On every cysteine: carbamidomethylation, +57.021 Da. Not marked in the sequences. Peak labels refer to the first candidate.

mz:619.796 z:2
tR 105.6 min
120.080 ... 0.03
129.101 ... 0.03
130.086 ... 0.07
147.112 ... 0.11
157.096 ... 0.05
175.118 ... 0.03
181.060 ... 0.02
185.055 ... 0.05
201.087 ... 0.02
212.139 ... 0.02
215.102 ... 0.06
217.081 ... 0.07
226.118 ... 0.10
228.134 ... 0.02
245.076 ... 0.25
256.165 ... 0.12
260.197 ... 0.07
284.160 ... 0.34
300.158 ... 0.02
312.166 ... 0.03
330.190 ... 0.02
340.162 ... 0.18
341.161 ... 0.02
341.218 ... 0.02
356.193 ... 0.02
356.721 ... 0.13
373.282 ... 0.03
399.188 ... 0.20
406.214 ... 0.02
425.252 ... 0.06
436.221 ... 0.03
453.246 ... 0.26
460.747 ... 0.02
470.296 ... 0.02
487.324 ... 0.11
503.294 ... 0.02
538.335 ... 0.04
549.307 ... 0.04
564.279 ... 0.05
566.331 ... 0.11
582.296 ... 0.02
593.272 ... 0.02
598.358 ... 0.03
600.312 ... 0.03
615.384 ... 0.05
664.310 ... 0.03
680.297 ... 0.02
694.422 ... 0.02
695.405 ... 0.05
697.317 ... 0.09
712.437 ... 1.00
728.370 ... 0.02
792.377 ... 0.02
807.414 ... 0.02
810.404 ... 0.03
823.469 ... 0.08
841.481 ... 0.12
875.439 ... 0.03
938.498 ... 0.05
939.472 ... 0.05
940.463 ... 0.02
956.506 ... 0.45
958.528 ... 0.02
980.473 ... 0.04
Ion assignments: y1 at 175.118, y5 at 593.272, y6 at 664.310, y7 at 792.377, b2 at 201.087, b3 at 300.158, y6-CH4SO at 600.312, y7-CH4SO at 728.370, y8-CH4SO at 875.439, imm F at 120.080
Potential peptides:
1) EAVFQAEAAM(ox)R: 0.90
PTMs: oxidation on M10; Formula: C52H83N15O18S; Calculated mass: 1237.5761 Da; Explained intensity: 5%; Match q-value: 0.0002; Source protein: Chromosome partition protein Smc (smc, P9WGF3); Measured neutral mass: 1237.577 Da

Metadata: Organism: Mycobacterium tuberculosis H37Rv. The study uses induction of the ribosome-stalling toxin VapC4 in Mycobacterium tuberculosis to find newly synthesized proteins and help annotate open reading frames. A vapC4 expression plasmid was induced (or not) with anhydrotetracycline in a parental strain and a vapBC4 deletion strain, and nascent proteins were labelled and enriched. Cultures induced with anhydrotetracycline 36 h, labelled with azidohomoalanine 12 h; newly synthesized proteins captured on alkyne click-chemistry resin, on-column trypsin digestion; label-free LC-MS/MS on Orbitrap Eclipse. Protease for the digest: trypsin. Acquisition instrument: Orbitrap Eclipse.